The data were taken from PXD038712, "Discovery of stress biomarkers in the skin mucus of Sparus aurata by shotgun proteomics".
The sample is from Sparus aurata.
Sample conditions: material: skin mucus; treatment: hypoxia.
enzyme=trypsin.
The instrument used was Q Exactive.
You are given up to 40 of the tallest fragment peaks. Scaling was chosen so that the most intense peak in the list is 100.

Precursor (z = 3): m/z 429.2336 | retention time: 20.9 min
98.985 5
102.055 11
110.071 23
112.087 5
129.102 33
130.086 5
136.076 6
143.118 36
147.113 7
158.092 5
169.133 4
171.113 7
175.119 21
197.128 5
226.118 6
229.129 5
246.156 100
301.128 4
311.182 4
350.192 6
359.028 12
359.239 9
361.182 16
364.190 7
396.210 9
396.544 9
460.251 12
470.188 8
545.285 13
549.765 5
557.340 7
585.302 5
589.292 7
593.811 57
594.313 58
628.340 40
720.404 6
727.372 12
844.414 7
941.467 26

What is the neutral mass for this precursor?
The neutral mass is 1284.679 Da, from (m/z − 1.00728) × 3.

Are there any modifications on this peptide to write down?
No, none.

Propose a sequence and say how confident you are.
1) VPGRVSTEVDAR (prob. 99%)

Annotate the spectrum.
175.12: y(1), 246.16: y(2), 361.18: y(3), 460.25: y(4), 589.29: y(5), 545.29: y(10)++, 593.81: y(11)++, 396.21: y(11)+++, 197.13: b(2), 158.09: y(1)-NH3, 229.13: y(2)-NH3, 585.30: y(11)-NH3++, 169.13: a(2), 311.18: int. PGR, 102.06: immonium E, 112.09: immonium R-NH3, 396.54: y(11)+++ isotope, 594.31: y(11)++ isotope